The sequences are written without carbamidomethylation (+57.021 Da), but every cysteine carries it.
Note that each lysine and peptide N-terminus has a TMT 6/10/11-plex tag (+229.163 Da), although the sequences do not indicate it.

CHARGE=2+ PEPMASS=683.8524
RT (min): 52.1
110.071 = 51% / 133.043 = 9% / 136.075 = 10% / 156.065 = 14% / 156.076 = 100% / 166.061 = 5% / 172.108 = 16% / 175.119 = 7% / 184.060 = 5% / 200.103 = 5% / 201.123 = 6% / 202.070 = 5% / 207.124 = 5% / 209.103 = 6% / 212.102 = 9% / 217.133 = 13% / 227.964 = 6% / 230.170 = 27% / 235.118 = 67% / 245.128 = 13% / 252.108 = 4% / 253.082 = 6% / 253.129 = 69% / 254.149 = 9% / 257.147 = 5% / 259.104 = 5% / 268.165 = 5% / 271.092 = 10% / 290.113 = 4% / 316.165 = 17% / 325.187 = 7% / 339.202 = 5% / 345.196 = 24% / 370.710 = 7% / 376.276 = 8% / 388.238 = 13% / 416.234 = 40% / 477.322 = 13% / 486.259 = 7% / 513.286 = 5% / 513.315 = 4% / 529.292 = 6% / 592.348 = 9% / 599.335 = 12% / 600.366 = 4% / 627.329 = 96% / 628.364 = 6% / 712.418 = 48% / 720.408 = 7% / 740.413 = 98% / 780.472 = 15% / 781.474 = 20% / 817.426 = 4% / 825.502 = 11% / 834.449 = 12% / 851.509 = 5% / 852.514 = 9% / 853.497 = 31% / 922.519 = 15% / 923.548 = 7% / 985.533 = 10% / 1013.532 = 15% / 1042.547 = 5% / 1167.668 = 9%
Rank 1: DAPNLICTPH
P(correct): 0.99
Modifications: only the fixed ones
Molecular formula: C56[13C]4H96N15[15N]O18S
Theoretical neutral mass: 1365.6914 Da
Precursor mass error: -0.8 ppm
Backbone bonds with an ion: 9 of 9
Neutral mass: 1365.690 Da
Order not fixed by the main ion series: none
Explained peaks:
156.076 → y1
253.129 → y2
345.196 → b1
416.234 → b2
513.286 → b3
627.329 → b4
740.413 → b5
853.497 → b6
1013.532 → b7
235.118 → y2-H2O
388.238 → a2
599.335 → a4
712.418 → a5
825.502 → a6
985.533 → a7
212.102 → internal PN
325.187 → internal PNL
110.071 → Imm-H
133.043 → Imm-C(cam)
230.170 → cleaved tag

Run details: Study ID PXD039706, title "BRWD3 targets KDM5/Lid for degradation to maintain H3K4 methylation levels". The sample is from Drosophila melanogaster. Enzyme: trypsin. Acquisition: HCD on Orbitrap Fusion.